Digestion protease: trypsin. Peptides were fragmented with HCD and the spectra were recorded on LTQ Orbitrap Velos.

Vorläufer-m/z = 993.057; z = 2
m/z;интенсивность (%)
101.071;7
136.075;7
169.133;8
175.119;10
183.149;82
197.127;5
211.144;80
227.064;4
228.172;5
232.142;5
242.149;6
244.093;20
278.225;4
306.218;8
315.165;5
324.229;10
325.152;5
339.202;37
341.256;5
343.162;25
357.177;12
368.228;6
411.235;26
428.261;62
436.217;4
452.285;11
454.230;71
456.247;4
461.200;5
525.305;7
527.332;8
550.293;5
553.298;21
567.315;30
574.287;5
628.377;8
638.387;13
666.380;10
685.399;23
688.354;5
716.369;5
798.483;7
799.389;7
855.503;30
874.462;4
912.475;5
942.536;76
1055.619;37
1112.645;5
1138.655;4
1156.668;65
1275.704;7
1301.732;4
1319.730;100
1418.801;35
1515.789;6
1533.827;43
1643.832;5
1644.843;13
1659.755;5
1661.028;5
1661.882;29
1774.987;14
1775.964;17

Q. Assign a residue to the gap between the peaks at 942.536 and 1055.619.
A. Observed difference: 113.083. Matching residue: leucine or isoleucine (L/I). Residue mass: 113.084.

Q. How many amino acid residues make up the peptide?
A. A total of 19 residues.

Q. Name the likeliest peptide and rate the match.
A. LPIQDVYTISGIGTVPVGR
Match confidence: near certain

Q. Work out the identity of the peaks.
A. 175.119 (y1) | 232.142 (y2) | 428.261 (y4) | 527.332 (y5) | 628.377 (y6) | 685.399 (y7) | 798.483 (y8) | 855.503 (y9) | 942.536 (y10) | 1055.619 (y11) | 1156.668 (y12) | 1319.730 (y13) | 1418.801 (y14) | 1533.827 (y15) | 1661.882 (y16) | 211.144 (b2) | 324.229 (b3) | 452.285 (b4) | 567.315 (b5) | 666.380 (b6) | 411.235 (y4-NH3) | 1138.655 (y12-H2O) | 1301.732 (y13-H2O) | 306.218 (b3-H2O) | 912.475 (b8-H2O) | 183.149 (a2) | 638.387 (a6) | 169.133 (internal VP-CO) | 197.127 (internal VP) | 242.149 (internal IQ) | 244.093 (internal QD) | 315.165 (internal SGIG) | 339.202 (internal PIQ) | 343.162 (internal QDV) | 357.177 (internal IQD) | 454.230 (internal PIQD) | 456.247 (internal IQDV) | 553.298 (internal PIQDV) | 101.071 (Imm-Q) | 136.075 (Imm-Y)